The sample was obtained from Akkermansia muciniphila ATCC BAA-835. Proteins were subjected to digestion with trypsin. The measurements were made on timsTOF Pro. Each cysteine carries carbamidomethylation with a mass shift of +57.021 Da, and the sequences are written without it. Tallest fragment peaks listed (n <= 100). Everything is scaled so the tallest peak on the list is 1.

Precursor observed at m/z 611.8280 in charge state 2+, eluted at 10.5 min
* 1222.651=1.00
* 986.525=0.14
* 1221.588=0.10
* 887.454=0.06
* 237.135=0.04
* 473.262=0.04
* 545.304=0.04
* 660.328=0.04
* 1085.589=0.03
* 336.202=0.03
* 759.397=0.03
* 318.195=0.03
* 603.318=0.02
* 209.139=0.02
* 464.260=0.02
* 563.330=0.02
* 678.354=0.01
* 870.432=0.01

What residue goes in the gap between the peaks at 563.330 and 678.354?
Delta = 115.024; match: aspartate (D) (residue mass 115.027).

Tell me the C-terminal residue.
Arginine, written R.

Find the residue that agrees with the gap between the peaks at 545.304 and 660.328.
With a residue mass of 115.027, aspartate (D) matches the gap of 115.024.

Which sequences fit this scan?
HVVQVDEGIAR, probability 0.99

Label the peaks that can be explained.
prec (1222.65) | y9 (986.53) | y8 (887.45) | b2 (237.14) | y5 (545.30) | y6 (660.33) | y10 (1085.59) | b3 (336.20) | y7 (759.40) | b3-H2O (318.20) | prec-NH3^2+ (603.32) | a2 (209.14) | b4 (464.26) | b5 (563.33) | b6 (678.35) | y8-NH3 (870.43)

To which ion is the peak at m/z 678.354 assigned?
m/z: 678.354 | Ion: b6 | Description: the first 6 residues (HVVQVD), charge 1+

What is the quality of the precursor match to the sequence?
Against the calculated m/z of 611.8306, the error is -4.2 ppm.